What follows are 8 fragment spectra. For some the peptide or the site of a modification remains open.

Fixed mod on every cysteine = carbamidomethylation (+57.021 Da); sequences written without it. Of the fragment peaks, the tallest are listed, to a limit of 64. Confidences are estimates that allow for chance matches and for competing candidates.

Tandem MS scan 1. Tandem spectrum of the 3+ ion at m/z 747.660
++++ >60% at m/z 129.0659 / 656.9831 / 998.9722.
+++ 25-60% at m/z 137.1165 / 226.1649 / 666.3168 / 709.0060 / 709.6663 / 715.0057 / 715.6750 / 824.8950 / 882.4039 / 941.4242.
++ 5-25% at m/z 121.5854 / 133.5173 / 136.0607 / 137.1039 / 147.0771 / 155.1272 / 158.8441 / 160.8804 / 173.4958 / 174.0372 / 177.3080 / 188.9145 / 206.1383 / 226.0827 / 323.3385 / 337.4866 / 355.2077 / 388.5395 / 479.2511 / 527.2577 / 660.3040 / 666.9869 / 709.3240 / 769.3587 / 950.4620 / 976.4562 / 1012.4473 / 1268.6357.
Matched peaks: y16 2+ 824.8950, y17 2+ 882.4039, p-H3PO4 3+ 715.0057, y2 226.1649, y1-H2O 137.1165, y1 155.1272, y10 1012.4473, y7 769.3587, y18 2+ 950.4620, y3 355.2077, y5 527.2577
Rank 1: S[+79.9663]SSK[+8.0142]DSR[+10.0083]PSQAAGDNQGDEAK[+8.0142]
Reliability: toss-up
Lower-ranked matches: SS[+79.9663]SK[+8.0142]DSR[+10.0083]PSQAAGDNQGDEAK[+8.0142] (long shot); SSS[+79.9663]K[+8.0142]DSR[+10.0083]PSQAAGDNQGDEAK[+8.0142] (long shot)
The fragments leave the site open.

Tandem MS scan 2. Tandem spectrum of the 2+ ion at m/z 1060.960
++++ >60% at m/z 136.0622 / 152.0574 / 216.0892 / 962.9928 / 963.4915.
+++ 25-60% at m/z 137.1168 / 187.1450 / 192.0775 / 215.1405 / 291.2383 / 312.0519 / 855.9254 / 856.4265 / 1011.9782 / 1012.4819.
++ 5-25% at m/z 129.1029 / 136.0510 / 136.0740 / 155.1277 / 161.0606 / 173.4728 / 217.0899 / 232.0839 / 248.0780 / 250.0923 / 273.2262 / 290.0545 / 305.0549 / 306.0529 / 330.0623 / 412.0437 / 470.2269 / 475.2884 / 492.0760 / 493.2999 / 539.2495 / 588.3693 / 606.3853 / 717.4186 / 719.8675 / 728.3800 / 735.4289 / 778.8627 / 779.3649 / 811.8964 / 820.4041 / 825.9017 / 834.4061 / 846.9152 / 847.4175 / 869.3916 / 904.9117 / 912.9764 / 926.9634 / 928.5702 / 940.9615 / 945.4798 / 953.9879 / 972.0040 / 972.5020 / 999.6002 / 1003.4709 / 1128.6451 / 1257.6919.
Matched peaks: a2 187.1450, p-H3PO4 2+ 13C 1012.4819, y2 291.2383, y1-H2O 137.1168, b2 215.1405, p-H3PO4 2+ 1011.9782, y9 999.6002, y16-H3PO4 2+ 904.9117, y8 928.5702, y4 493.2999, y5 606.3853, y6 735.4289, y13-H3PO4 2+ 728.3800, y11 1257.6919, y1 155.1277, y6-H2O 717.4186, y10 1128.6451, y15-H3PO4 2+ 869.3916, y2-H2O 273.2262, b5-H3PO4 470.2269, y5-H2O 588.3693, y4-H2O 475.2884
Rank 1: TIAS[+79.9663]DS[+79.9663]EEEAGK[+8.0142]ELSDK[+8.0142]K[+8.0142]
Reliability: near certain
Lower-ranked matches: none found
Theoretical neutral mass: 2119.9026 Da; Bonds covered: 10 of 17

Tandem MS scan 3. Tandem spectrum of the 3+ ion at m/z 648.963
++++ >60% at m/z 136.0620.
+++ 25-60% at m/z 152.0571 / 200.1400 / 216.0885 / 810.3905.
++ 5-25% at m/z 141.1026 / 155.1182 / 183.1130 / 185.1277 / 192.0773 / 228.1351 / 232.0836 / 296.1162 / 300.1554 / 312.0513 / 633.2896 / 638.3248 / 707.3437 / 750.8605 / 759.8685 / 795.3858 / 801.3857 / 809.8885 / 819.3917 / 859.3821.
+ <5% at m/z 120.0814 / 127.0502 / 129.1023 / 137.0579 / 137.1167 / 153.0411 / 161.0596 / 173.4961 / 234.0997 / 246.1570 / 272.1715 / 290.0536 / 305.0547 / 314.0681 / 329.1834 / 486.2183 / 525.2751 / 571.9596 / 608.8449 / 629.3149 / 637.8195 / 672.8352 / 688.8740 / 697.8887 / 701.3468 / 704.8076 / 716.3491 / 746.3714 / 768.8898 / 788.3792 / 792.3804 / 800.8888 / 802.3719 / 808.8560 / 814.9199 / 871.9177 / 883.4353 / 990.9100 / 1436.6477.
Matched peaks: y14-H3PO4 2+ 810.3905, a2 200.1400, y10 2+ 638.3248, y1 185.1277, y13-H3PO4 2+ 759.8685, y14 2+ 859.3821, y5 633.2896, b2 228.1351, y2 300.1554, y8 2+ 525.2751, y7 883.4353, y12-H3PO4 2+ 716.3491, y11-H3PO4 2+ 672.8352, y4 486.2183, imm(F) 120.0814, y13 2+ 808.8560, y10-H2O 2+ 629.3149, b3 329.1834, y6 746.3714
Rank 1: NITSSS[+79.9663]PER[+10.0083]HIFGEDR[+10.0083]
Reliability: very likely
Lower-ranked matches: none found
Theoretical neutral mass: 1943.8642 Da; Bonds covered: 10 of 15

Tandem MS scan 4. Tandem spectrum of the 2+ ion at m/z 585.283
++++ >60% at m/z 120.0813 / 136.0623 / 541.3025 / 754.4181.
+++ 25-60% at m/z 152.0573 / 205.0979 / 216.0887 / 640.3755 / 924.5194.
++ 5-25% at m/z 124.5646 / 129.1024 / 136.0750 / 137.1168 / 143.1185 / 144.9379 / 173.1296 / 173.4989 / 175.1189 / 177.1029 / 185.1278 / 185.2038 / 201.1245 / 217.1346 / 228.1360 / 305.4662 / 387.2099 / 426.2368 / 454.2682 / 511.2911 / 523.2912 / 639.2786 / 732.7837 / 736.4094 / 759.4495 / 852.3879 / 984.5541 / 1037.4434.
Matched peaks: y5-H3PO4 541.3025, imm(F) 120.0813, y7-H3PO4 754.4181, y6-H3PO4 640.3755, b2 205.0979, y9-H3PO4 924.5194, y1 185.1278, y5 639.2786, y7 852.3879, a2 177.1029, y4-H3PO4 454.2682, int(LN) 228.1360, int(IS) 201.1245, int(IS-CO) 173.1296
Rank 1: FGLNVSS[+79.9663]ISR[+10.0083]
Reliability: toss-up
Lower-ranked matches: FGLNVSSIS[+79.9663]R[+10.0083] (toss-up); FGLNVS[+79.9663]SISR[+10.0083] (long shot)
The fragments leave the site open.

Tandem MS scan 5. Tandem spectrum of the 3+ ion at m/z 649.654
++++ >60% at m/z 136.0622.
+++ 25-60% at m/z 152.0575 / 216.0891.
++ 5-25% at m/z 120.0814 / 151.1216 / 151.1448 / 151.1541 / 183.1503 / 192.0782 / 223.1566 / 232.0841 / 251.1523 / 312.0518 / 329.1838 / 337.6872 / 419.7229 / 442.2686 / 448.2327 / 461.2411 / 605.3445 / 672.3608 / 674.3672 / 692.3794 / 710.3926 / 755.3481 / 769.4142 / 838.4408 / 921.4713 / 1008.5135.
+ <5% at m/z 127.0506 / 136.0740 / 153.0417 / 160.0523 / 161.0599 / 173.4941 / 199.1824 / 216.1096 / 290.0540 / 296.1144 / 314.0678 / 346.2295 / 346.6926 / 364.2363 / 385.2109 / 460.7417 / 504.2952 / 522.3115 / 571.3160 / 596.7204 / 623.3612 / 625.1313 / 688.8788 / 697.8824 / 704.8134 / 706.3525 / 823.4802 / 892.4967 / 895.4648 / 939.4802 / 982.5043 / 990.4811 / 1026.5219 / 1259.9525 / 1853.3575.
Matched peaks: y7 769.4142, b7-H2O 692.3794, b2 251.1523, a2 223.1566, y8-H3PO4 2+ 419.7229, b7 710.3926, y4 442.2686, y3 329.1838, y6 672.3608, y8-H3PO4 838.4408, b6-H2O 605.3445, y5 571.3160, y7 2+ 385.2109, b8 823.4802, b6 623.3612, b7-H2O 2+ 346.6926, b5-H2O 504.2952, y9-H3PO4 939.4802, b3 364.2363, b3-H2O 346.2295, y13-NH3 2+ 704.8134, b5 522.3115, y10-H3PO4 1026.5219, b9-H2O 892.4967
Rank 1: HIISATSLSTS[+79.9663]PTELGSR[+10.0083]
Reliability: very likely
Lower-ranked matches: HIISATSLS[+79.9663]TSPTELGSR[+10.0083] (long shot)
The fragments leave the site open.
Theoretical neutral mass: 1945.9386 Da; Bonds covered: 11 of 17

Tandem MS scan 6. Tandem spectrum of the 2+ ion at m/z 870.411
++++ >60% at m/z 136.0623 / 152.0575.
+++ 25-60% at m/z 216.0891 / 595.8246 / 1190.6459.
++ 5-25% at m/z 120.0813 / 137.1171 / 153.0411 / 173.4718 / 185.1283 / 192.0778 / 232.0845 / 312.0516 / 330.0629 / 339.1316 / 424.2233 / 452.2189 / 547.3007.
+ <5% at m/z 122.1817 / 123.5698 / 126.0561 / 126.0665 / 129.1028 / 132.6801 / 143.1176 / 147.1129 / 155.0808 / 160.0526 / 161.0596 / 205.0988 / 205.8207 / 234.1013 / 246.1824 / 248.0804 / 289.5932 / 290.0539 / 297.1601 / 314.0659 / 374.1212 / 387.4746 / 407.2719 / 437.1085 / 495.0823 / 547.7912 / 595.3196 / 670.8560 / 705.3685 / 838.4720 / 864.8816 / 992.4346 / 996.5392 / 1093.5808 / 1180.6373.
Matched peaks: nothing assigned
Rank 1: unassigned

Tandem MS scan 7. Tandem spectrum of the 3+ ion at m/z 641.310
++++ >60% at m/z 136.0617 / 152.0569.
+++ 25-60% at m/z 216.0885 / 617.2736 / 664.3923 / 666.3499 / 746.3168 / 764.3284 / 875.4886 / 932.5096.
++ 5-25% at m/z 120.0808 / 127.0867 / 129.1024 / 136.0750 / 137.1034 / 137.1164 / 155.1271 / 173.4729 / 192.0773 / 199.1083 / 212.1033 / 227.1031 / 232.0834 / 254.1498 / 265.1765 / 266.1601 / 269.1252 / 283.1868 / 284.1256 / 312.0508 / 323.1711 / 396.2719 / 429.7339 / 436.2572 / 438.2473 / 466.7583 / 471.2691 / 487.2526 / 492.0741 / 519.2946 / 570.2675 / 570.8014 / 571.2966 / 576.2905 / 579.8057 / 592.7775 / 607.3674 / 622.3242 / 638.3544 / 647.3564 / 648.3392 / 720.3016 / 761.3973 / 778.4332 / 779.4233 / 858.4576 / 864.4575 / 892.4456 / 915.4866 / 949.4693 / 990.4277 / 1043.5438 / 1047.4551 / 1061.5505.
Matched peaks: b6 764.3284, y6 664.3923, b6-H3PO4 666.3499, y9 932.5096, b6-H2O 746.3168, y8 875.4886, b5-H2O 617.2736, b4-H3PO4 436.2572, int(EP) 227.1031, y1 155.1271, y7 778.4332, y8 2+ 438.2473, b8-H3PO4 892.4456, y11 2+ 579.8057, y2-NH3 266.1601, int(EP-CO) 199.1083, y5 607.3674, y1-H2O 137.1164, b9-H3PO4 949.4693, y2 283.1868, b2 254.1498, int(PEG) 284.1256, b8 990.4277, int(PN) 212.1033, b3-H3PO4 323.1711, y9 2+ 466.7583, y2-H2O 265.1765, int(GPN) 269.1252, y8-NH3 2+ 429.7339, y9-NH3 915.4866, y11-NH3 2+ 571.2966, y7 13C 779.4233, y8-NH3 858.4576, y3 396.2719, y10-H2O 1043.5438, y11-H2O 2+ 570.8014, y10 1061.5505
Rank 1: R[+10.0083]SS[+79.9663]ITEPEGPNGPNIQK[+8.0142]
Reliability: likely
Lower-ranked matches: R[+10.0083]S[+79.9663]SITEPEGPNGPNIQK[+8.0142] (long shot)
The fragments leave the site open.

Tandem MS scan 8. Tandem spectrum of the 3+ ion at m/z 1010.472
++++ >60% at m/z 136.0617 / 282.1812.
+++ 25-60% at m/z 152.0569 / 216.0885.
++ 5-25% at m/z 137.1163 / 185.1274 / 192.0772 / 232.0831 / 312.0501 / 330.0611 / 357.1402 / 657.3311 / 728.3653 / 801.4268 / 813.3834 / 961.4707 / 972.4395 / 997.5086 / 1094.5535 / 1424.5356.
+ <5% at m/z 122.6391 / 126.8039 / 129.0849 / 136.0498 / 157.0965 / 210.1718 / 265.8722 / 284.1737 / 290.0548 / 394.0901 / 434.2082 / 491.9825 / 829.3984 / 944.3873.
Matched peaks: nothing assigned
Rank 1: no peptide assigned

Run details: Organism(s): Homo sapiens. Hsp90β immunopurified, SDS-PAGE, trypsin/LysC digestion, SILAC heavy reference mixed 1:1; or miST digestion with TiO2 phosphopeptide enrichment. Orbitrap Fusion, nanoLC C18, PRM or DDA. Instrument | Orbitrap Fusion.